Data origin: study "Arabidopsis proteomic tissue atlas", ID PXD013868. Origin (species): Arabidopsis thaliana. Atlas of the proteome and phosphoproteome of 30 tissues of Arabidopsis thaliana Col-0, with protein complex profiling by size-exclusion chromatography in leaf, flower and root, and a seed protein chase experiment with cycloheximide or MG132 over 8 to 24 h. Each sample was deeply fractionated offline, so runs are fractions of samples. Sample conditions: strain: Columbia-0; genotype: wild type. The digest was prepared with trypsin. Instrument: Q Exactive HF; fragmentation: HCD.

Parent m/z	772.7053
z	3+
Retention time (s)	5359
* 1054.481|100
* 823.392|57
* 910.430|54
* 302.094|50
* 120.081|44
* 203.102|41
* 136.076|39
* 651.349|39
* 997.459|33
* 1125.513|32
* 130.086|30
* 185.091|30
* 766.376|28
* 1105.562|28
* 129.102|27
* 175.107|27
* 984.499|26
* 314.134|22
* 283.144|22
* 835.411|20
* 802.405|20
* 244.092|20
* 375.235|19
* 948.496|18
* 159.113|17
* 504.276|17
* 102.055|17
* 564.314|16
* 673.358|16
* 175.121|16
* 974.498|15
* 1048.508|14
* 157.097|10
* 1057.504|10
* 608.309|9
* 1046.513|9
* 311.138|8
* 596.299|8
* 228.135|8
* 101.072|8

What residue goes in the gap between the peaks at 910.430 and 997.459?
Here the gap is 87.029, a match for serine (S) with its residue mass of 87.032.

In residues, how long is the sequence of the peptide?
The peptide has 21 residues.

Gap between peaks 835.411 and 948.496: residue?
A difference of 113.085 is observed; it matches leucine or isoleucine (L/I), residue mass 113.084.

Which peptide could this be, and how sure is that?
TTEFDKLINEAGSSGDFETVR
Probability correct: 99%

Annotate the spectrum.
102.055 immonium E, 120.081 immonium F, 175.107 a2, 175.121 y1, 185.091 b2-18, 203.102 b2, 228.135 internal-IN, 244.092 internal-NE, 314.134 b3-18, 375.235 y3, 504.276 y4, 596.299 b10(2+), 651.349 y5, 766.376 y6, 823.392 y7, 835.411 b7, 910.430 y8, 948.496 b8, 997.459 y9, 1048.508 y19-18(2+), 1054.481 y10, 1057.504 y19(2+), 1125.513 y11

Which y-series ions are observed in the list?
y1, y3, y4, y5, y6, y7, y8, y9, y10, y11 and y19.